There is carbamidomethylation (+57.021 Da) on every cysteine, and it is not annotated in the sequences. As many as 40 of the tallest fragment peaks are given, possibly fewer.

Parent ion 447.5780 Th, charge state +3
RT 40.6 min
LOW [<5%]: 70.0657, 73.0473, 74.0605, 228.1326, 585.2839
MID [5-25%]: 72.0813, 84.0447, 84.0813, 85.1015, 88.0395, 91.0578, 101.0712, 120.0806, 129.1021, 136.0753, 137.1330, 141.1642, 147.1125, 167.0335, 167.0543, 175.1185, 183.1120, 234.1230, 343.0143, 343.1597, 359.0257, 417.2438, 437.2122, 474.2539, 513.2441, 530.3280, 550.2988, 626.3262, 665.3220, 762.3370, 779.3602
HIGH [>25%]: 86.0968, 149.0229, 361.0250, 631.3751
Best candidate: LDHFLIQPTEK
Estimated confidence: very likely
Formula: C62H97N15O18
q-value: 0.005
Residues whose order the peaks leave open: L1-F4, I6-Q7, P8-E10
Labelled peaks:
70.0657	imm. P
74.0605	y1++
84.0447	imm. E-H2O
84.0813	imm. K-NH3
86.0968	imm. L/I
88.0395	imm. D
101.0712	imm. Q
120.0806	imm. F
129.1021	y1-H2O
147.1125	y1
474.2539	y4
513.2441	b4
585.2839	y5-NH3
626.3262	b5

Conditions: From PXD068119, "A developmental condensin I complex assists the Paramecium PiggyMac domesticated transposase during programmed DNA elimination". Sample organism: Paramecium tetraurelia. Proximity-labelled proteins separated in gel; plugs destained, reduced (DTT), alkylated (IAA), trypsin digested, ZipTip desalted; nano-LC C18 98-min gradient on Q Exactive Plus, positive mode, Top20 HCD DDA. Protease for the digest: trypsin.